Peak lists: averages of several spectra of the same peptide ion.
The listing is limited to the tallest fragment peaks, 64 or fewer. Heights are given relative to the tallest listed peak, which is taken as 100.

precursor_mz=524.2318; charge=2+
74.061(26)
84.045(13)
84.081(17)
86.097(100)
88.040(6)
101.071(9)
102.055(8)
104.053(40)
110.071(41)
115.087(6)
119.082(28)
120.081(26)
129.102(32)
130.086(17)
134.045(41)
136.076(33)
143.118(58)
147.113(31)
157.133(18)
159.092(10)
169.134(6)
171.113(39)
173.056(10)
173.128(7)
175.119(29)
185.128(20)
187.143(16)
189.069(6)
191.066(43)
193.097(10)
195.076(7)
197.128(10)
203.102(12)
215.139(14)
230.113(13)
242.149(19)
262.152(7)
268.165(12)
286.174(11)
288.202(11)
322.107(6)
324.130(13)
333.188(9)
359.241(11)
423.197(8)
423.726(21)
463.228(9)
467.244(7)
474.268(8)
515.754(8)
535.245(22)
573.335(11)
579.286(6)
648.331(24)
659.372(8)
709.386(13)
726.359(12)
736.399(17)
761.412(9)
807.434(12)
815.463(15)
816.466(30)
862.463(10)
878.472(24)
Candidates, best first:
  EGHVVGFMGD, probability 98%
PTMs: none
Molecular formula: C45H66N12O15S
Theoretical neutral mass: 1046.4491 Da
Cleavages seen: 6 of 9
Order taken from the database: E1-H3, V5-G6
Fragment ions: 191.066: y(2), 134.045: y(1), 110.071: imm. H, 104.053: imm. M, 120.081: imm. F, 324.130: b(3), 84.045: imm. E-H2O, 726.359: b(7), 173.056: y(2)-H2O, 102.055: a(1), 423.197: b(4), 322.107: y(3), 579.286: b(6), 88.040: imm. D

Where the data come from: Derived from Escherichia coli. Peptide fragmentation: HCD.